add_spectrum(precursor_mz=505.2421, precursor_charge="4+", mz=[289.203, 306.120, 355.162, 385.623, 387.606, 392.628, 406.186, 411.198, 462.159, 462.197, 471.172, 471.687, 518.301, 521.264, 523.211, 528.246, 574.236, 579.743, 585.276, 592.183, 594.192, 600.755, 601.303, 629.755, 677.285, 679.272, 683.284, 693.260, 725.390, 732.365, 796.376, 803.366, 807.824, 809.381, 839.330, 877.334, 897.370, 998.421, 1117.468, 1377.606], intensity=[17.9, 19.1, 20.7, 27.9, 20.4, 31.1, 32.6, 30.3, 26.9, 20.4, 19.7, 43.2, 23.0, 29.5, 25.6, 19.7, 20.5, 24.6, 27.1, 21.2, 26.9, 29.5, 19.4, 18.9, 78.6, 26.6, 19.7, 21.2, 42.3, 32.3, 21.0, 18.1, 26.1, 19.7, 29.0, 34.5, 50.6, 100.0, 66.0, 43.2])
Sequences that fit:
#1 DREPYFDRPSNITDHR (0.90)
Chemical formula: C86H128N28O29; Theoretical neutral mass: 2016.9402 Da; Cleavages seen: 5 of 15; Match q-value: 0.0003; From protein: YLP motif-containing protein 1 (Ylpm1, Q9R0I7); Organism: Mus musculus; Stretches of unproven order: D1-E3, P4-D7, R8-N11, D14-R16
What each peak is: b7(2+) (462.197), y4 (528.246), b13(2+) (796.376), y13(2+) (809.381), b11 (1377.606)

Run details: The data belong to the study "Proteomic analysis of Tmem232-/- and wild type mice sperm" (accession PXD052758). Source species: Mus musculus. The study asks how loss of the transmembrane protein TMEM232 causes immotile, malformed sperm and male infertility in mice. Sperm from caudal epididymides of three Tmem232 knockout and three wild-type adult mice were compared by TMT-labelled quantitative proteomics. Experimental condition: material: sperm from caudal epididymis; time: 8 weeks old; multiplexed genotypes: Tmem232 knockout and wild type. Digestion was done with trypsin. Data acquired on timsTOF Pro. Peaks come from MaxQuant's processed lists, in which most multiply charged fragments are given as 1+.